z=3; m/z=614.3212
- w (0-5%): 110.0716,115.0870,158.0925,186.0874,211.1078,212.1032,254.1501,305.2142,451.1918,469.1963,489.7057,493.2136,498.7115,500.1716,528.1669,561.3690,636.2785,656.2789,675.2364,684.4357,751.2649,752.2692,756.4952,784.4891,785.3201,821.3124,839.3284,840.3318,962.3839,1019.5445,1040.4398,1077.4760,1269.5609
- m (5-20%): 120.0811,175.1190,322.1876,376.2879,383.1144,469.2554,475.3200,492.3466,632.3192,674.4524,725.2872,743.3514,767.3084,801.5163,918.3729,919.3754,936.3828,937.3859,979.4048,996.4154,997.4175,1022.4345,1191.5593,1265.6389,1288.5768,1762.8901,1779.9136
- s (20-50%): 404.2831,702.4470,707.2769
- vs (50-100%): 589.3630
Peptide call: [+304.2071]-VANLVPGTEYFFR + an aluminium ion in place of three protons (+23.958 Da) (site open) (confidence 0.90)
From protein: Titin (TTN, A0A9F5I8Y1)
Residues: 18052-18064
Assignments: 175.12 (y1), 322.19 (y2), 469.26 (y3), 632.32 (y4), 785.32 (y5), 1040.44 (y8), 404.28 (b1), 475.32 (b2), 589.36 (b3), 702.45 (b4), 801.52 (b5), 158.09 (y1-NH3), 767.31 (y5-H2O), 1022.43 (y8-H2O), 684.44 (b4-H2O), 784.49 (b5-NH3), 376.29 (a1), 561.37 (a3), 674.45 (a4), 186.09 (int AN), 254.15 (int VPG), 120.08 (imm. F), 305.21 (cleaved tag)

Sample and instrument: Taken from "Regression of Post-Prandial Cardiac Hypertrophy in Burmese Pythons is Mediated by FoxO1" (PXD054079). Organism(s): Python bivittatus. Conditions of this sample: material: heart ventricle tissue; mixed: pooled feeding timepoints (TMT multiplex). Proteins were cut into peptides with trypsin. Data acquired on Q Exactive HF-X. These are deconvoluted peaks, so an ion of higher charge, the precursor included, can appear at its 1+ m/z.